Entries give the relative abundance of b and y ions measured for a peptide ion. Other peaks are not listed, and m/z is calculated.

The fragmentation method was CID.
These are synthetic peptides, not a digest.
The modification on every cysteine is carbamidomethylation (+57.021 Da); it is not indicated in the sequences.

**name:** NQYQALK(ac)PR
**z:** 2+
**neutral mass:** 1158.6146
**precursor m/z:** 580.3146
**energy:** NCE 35
m/z	height	label
175.119	40	y1+
243.109	250	b2+
272.172	999	y2+
377.732	10	y6++
406.172	190	b3+
442.277	699	y3+
459.264	20	y7++
523.293	50	y8++
534.231	160	b4+
555.361	290	y4+
605.268	150	b5+
626.398	320	y5+
718.352	390	b6+
754.457	340	y6+
888.457	859	b7+
917.520	679	y7+
985.510	20	b8+
//

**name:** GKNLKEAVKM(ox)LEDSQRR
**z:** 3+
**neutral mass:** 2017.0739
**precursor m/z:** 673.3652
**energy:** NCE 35
m/z	height	label
273.659	307	y4++
300.167	77	b3+
331.220	77	y2+
395.694	77	y6++
413.251	154	b4+
541.346	154	b5+
546.311	154	y4+
558.316	154	b10++
614.858	154	b11++
661.338	154	y5+
739.375	845	y12++
803.422	999	y13++
859.965	692	y14++
916.986	922	y15++
922.488	230	b16++
//

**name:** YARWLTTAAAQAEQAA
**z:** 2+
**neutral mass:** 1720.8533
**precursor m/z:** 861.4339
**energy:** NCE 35
m/z	height	label
289.151	40	y3+
391.209	50	b3+
418.193	40	y4+
489.230	120	y5+
553.293	10	b10++
577.288	50	b4+
617.289	210	y6+
652.841	70	b12++
688.326	230	y7+
690.372	300	b5+
717.362	140	b13++
744.384	80	y14++
759.363	220	y8+
781.392	480	b14++
791.420	200	b6+
816.910	999	b15++
830.400	170	y9+
892.468	180	b7+
931.448	90	y10+
963.505	410	b8+
1032.496	170	y11+
1034.542	599	b9+
1105.579	519	b10+
1145.580	20	y12+
1233.637	619	b11+
1304.675	240	b12+
1331.659	40	y13+
1433.717	220	b13+
//

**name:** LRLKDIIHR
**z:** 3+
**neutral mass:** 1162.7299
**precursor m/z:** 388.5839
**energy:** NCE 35
m/z	height	label
156.593	60	y2++
175.119	440	y1+
213.135	120	y3++
256.189	40	b4++
270.192	490	b2+
312.178	969	y2+
313.703	559	b5++
327.190	220	y5++
370.245	799	b6++
383.277	90	b3+
425.262	999	y3+
426.787	290	b7++
447.780	50	y7++
495.316	519	b8++
511.371	360	b4+
525.830	60	y8++
538.346	310	y4+
626.398	420	b5+
653.373	110	y5+
739.482	100	b6+
852.567	10	b7+
//

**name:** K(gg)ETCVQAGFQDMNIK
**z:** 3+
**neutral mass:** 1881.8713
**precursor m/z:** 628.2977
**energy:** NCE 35
m/z	height	label
186.598	10	b2++
253.144	20	y4++
260.197	140	y2+
310.657	30	y5++
317.137	10	b4++
366.671	240	b5++
372.188	180	b2+
374.240	300	y3+
374.687	140	y6++
430.700	579	b6++
448.221	440	y7++
466.219	889	b7++
473.235	509	b3+
476.731	260	y8++
494.729	380	b8++
505.280	230	y4+
512.250	470	y9++
568.264	829	b9++
576.279	509	y10++
620.307	450	y5+
632.293	30	b10++
633.266	210	b4+
689.806	180	b11++
705.829	80	y12++
732.334	350	b5+
748.366	949	y6+
755.327	240	b12++
756.353	280	y13++
812.348	699	b13++
820.874	110	y14++
860.393	460	b6+
868.890	999	b14++
895.434	460	y7+
931.430	240	b7+
952.456	909	y8+
988.452	230	b8+
1023.493	490	y9+
1135.520	70	b9+
1151.551	60	y10+
//

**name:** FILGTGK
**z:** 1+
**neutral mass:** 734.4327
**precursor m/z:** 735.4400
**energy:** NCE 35
m/z	height	label
261.160	60	b2+
305.182	170	y3+
362.203	430	y4+
374.244	60	b3+
431.265	80	b4+
475.287	999	y5+
532.313	140	b5+
588.372	90	y6+
589.334	150	b6+
//